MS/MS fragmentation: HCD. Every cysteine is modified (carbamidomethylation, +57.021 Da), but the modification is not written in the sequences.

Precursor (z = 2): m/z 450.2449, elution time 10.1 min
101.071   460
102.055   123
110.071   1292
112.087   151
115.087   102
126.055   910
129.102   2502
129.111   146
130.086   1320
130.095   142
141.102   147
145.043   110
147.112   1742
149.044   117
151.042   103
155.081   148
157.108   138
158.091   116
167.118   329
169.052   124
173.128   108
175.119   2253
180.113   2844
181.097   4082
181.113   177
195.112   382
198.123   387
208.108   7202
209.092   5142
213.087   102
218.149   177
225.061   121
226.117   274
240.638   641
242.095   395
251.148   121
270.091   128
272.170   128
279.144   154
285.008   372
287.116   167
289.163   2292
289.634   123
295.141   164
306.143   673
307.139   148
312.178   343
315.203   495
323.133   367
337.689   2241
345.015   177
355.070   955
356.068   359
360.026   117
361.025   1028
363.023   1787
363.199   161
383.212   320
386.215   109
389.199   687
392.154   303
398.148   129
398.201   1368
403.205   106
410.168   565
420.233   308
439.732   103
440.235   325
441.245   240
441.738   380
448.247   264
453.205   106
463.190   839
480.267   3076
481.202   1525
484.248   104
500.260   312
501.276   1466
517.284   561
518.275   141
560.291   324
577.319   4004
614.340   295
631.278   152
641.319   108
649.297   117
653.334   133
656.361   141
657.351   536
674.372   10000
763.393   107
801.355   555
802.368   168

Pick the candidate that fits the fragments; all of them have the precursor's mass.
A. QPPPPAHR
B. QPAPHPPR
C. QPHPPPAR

Candidate A: QPPPPAHR. Count the b and y ions that match: 11 for A, 6 for B and 6 for C.

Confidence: 99%
Peak labels: 101.071 a1 | 110.071 immonium H | 112.087 immonium R-NH3 | 157.108 y1-H2O | 158.091 y1-NH3 | 167.118 int PP-CO | 175.119 y1 | 195.112 int PP | 198.123 a2 | 208.108 b2-H2O | 209.092 b2-NH3 | 226.117 b2 | 240.638 y4^2 | 289.163 y5^2 | 306.143 b3-NH3 | 312.178 y2 | 337.689 y6^2 | 363.199 int PPPA | 383.212 y3 | 386.215 y7^2 | 403.205 int PPAH | 441.245 parent-H2O^2 | 441.738 parent-NH3^2 | 480.267 y4 | 500.260 int PPPAH | 560.291 y5-NH3 | 577.319 y5 | 657.351 y6-NH3 | 674.372 y6